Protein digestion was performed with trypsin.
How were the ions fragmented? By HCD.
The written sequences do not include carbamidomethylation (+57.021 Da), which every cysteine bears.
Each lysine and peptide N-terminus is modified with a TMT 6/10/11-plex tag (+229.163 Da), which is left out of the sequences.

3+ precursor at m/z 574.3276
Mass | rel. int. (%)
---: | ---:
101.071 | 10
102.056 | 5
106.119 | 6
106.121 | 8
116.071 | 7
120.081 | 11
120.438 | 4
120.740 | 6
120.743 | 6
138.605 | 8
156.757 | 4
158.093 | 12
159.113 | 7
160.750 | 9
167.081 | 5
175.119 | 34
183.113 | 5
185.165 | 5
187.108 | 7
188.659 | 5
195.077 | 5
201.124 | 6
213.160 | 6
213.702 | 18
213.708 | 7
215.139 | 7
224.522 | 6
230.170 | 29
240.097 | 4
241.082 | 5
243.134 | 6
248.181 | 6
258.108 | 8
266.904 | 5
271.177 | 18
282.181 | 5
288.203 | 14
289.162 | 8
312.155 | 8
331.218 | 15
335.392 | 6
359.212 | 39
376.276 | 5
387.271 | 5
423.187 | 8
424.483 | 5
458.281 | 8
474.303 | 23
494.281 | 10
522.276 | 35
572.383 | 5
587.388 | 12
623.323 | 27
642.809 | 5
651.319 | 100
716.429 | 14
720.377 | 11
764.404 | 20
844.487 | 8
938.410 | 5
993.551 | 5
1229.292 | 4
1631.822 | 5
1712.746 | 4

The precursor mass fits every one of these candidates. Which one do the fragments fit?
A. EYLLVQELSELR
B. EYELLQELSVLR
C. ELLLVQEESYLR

B fits best. For the b and y ions, the match counts are 4 for A, 11 for B and 3 for C.

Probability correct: 0.99
Annotation:
175.119  y(1)
288.203  y(2)
387.271  y(3)
474.303  y(4)
587.388  y(5)
716.429  y(6)
844.487  y(7)
359.212  b(1)
522.276  b(2)
651.319  b(3)
764.404  b(4)
158.093  y(1)-NH3
271.177  y(2)-NH3
331.218  a(1)
494.281  a(2)
623.323  a(3)
159.113  int(SV-CO)
183.113  int(LS-H2O)
185.165  int(VL-CO)
187.108  int(SV)
201.124  int(LS)
213.160  int(VL)
215.139  int(EL-CO)
240.097  int(QE-H2O)
243.134  int(EL)
258.108  int(QE)
101.071  Q immonium
102.056  E immonium
230.170  whole tag